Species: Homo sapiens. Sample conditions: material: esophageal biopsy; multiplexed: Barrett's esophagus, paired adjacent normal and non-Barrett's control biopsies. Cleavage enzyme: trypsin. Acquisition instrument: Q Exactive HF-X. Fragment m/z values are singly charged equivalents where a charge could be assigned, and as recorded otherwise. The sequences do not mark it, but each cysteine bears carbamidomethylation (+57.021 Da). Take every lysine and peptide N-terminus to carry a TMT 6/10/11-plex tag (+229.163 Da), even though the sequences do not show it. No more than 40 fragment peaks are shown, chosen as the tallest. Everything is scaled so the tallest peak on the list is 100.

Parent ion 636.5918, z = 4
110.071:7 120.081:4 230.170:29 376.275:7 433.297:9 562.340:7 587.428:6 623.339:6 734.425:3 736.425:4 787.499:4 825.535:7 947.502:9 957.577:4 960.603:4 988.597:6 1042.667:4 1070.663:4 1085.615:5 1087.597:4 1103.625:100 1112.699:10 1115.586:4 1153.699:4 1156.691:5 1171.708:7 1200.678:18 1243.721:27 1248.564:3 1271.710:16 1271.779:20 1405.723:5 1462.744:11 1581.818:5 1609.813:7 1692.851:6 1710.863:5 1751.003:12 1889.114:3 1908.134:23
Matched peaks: 376.275 = y1; 433.297 = y2; 562.340 = y3; 734.425 = y5; 623.339 = y13^3; 1405.723 = b8; 1462.744 = b9; 1609.813 = b10; 1710.863 = b11; 1692.851 = b11-18; 1581.818 = a10; 120.081 = imm(F); 230.170 = tag ion
Likeliest peptide: SEETKENEGFTVTAEGK, almost certain
Modified residues: only the fixed ones; Formula: C101[13C]12H182N23[15N]3O39; Theoretical neutral mass: 2542.3371 Da; Bond coverage: 9 of 16; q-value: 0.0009; Protein: Complement C3 (C3, P01024); Location: 1321-1337